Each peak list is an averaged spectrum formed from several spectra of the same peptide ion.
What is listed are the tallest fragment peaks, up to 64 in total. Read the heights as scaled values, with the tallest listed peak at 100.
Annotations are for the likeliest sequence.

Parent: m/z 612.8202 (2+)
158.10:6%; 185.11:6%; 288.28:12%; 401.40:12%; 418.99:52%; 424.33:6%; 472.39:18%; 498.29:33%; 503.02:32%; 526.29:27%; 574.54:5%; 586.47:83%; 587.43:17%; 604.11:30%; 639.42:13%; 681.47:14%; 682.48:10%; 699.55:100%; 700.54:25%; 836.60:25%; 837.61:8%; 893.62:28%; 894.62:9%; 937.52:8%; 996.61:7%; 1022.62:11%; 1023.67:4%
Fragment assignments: 288.28 y2 +LR, 401.40 y3 +L, 472.39 y4 +A, 586.47 y5 +N, 699.55 y6 +L, 836.60 y7 +H, 418.99 y7^2+, 893.62 y8 +G, 1022.62 y9 +E, 526.29 b5, 639.42 b6 +L, 937.52 b9 +NAL, 158.10 y1-17, 503.02 y9-18^2+, 185.11 b2-18, 498.29 a5, 604.11 parent-18^2+, 587.43 y5 isotope, 700.54 y6 isotope, 837.61 y7 isotope, 894.62 y8 isotope, 1023.67 y9 isotope
Top hit: SDEGHLNALLR 99%
Mods: none; Formula: C51H85N17O18; Calculated monoisotopic mass: 1223.6258 Da; Intensity explained: 93%; Order taken from the database: S1-D2, L10-R11

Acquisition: Biological source: Zea mays. Fragmentation | HCD. Expect fragment mass errors of up to 0.5 m/z.